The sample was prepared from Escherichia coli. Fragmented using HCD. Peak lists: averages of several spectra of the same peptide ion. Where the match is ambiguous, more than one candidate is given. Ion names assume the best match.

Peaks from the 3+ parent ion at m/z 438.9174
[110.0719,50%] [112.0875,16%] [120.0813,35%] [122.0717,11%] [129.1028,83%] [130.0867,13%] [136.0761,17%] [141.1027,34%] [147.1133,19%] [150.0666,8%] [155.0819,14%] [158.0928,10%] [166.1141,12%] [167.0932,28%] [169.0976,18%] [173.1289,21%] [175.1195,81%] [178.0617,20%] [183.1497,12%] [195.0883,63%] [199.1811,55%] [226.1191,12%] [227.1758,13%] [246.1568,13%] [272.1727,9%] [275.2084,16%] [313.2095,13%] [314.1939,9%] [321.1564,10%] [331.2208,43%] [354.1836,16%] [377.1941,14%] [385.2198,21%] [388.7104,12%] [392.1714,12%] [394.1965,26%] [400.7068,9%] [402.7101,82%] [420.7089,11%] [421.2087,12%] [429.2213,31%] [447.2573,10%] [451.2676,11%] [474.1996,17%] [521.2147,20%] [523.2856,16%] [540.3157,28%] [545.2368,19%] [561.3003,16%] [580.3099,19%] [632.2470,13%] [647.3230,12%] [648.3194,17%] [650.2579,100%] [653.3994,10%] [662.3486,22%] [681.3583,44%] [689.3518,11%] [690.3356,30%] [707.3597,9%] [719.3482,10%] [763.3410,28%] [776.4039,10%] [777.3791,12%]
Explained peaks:
129.1028  y1-H2O
540.3157  b5
662.3486  y6
147.1133  y1
561.3003  y5
523.2856  b5-NH3
275.2084  y2
130.0867  y1-NH3
447.2573  y4
653.3994  b6
Peptide call: KPLNSLTNGDKK (prob. 90%)
Theoretical neutral mass: 1313.7303 Da
Organism: Escherichia coli
Order taken from the database: K1-S5, G9-D10